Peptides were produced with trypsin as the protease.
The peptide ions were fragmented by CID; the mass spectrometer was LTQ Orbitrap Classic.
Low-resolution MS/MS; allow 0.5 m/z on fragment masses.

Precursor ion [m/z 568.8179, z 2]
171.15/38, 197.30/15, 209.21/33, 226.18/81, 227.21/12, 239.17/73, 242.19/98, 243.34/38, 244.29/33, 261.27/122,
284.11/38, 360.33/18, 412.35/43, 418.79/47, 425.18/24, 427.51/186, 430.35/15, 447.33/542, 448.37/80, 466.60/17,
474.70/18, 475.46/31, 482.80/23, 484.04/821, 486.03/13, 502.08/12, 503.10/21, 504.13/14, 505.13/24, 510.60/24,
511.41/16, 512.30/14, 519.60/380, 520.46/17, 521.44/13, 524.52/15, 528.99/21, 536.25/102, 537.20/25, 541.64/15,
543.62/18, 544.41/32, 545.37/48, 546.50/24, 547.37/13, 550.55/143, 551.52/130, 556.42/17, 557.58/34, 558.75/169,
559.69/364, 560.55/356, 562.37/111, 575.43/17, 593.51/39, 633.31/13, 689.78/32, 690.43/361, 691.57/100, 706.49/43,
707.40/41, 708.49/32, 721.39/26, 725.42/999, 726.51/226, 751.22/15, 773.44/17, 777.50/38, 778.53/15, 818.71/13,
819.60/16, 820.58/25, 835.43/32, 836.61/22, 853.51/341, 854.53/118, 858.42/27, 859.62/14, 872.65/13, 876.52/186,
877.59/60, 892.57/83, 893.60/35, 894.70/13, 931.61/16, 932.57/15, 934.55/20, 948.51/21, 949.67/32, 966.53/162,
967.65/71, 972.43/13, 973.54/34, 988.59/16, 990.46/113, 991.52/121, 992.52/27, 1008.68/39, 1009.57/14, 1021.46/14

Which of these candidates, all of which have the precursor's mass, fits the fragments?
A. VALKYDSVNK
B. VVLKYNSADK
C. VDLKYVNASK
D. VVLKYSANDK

A; VALKYDSVNK. For the b and y ions, the match counts are 18 for A, 2 for B, 3 for C and 4 for D.

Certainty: very strong
Ions assigned: 261.27 [y2], 447.33 [y4], 562.37 [y5], 725.42 [y6], 853.51 [y7], 427.51 [y7++], 966.53 [y8], 484.04 [y8++], 519.60 [y9++], 171.15 [b2], 284.11 [b3], 412.35 [b4], 690.43 [b6], 777.50 [b7], 876.52 [b8], 990.46 [b9], 544.41 [y5-H2O], 545.37 [y5-NH3], 835.43 [y7-H2O], 948.51 [y8-H2O], 973.54 [b9-NH3], 559.69 [p-H2O++], 448.37 [y4 13C], 691.57 [b6 13C], 726.51 [y6 13C], 778.53 [b7 13C], 836.61 [y7-H2O 13C], 854.53 [y7 13C], 877.59 [b8 13C], 967.65 [y8 13C]